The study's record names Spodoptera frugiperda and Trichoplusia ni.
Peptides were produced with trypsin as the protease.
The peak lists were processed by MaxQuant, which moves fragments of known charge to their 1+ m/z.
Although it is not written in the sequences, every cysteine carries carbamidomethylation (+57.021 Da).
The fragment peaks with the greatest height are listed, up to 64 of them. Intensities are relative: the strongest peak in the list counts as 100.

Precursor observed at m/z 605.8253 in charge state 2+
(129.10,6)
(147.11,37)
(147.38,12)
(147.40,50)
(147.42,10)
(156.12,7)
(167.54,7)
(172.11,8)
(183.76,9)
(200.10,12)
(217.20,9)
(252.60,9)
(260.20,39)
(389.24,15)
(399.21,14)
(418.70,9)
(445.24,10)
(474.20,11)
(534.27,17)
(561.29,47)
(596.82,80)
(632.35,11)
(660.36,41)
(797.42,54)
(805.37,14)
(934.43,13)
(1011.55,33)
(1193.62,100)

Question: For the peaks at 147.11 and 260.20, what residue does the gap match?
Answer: Difference 113.09, in line with leucine or isoleucine (L/I) (residue mass 113.08).

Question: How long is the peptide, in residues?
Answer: A total of 11 residues.

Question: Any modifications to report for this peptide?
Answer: Modifications to report: none.

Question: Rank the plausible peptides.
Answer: QATLHVGDEIK (99%)

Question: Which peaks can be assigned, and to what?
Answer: y1 = 147.11; y2 = 260.20; y3 = 389.24; y5 = 561.29; y6 = 660.36; y7 = 797.42; y7^2+ = 399.21; y9 = 1011.55; b2 = 200.10; y1-H2O = 129.10; b5-NH3 = 534.27; b6-H2O = 632.35; b9-NH3 = 934.43; a2 = 172.11; parent-H2O^2+ = 596.82

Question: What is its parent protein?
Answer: Peripheral plasma membrane protein CASK isoform X1 (LOC118269676, A0A9R0EDI4, Spodoptera frugiperda), residues 557 to 567; it is shared, with other genes numbering 2.